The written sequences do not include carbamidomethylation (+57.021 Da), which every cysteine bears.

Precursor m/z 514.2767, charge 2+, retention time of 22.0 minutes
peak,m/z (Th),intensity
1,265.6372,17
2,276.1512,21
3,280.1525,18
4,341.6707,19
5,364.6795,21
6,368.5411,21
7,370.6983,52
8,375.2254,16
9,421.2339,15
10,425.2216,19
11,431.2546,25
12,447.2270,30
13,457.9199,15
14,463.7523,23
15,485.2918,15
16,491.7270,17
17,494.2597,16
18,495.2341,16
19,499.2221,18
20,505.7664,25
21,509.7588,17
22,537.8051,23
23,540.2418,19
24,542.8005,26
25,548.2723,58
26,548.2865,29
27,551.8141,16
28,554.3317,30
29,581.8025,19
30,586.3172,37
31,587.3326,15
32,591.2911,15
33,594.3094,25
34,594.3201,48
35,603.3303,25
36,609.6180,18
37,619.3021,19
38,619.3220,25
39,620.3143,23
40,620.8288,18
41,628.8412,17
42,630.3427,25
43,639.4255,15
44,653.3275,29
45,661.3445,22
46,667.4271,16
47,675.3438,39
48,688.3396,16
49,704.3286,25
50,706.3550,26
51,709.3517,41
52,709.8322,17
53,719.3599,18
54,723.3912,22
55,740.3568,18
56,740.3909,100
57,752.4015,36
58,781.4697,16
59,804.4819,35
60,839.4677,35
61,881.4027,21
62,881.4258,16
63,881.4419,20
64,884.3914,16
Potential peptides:
1. TSVHDIVEK [99%]
Elemental formula: C44H74N12O16 | Source protein: HTH cro/C1-type domain-containing protein (NEF87_000646, A0ABY6HLS8) | Location: 169-177 | Taxon: Candidatus Lokiarchaeum | Measured neutral mass: 1026.539 Da | Order taken from the database: none
Annotated peaks: 276.15 is y2; 375.23 is y3; 603.33 is y5; 740.39 is y6; 370.70 is y6^2; 839.47 is y7; 463.75 is y8^2; 425.22 is b4; 540.24 is b5; 653.33 is b6; 752.40 is b7; 881.44 is b8; 586.32 is y5-NH3; 505.77 is parent-NH3^2
Probable co-eluting peptide: RVLGQLHGGPSSCSATGTNR, charge 4, m/z 514.51; its peaks: 619.32 is y6; 667.43 is b6; 706.36 is y7; 804.48 is b7

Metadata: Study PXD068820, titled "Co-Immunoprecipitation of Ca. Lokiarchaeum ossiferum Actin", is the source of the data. Derived from Candidatus Lokiarchaeum ossiferum. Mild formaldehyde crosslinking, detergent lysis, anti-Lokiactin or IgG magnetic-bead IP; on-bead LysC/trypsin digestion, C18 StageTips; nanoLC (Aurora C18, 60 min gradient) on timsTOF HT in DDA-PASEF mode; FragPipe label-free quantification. Digestion enzyme: trypsin. Analysis was carried out on timsTOF HT.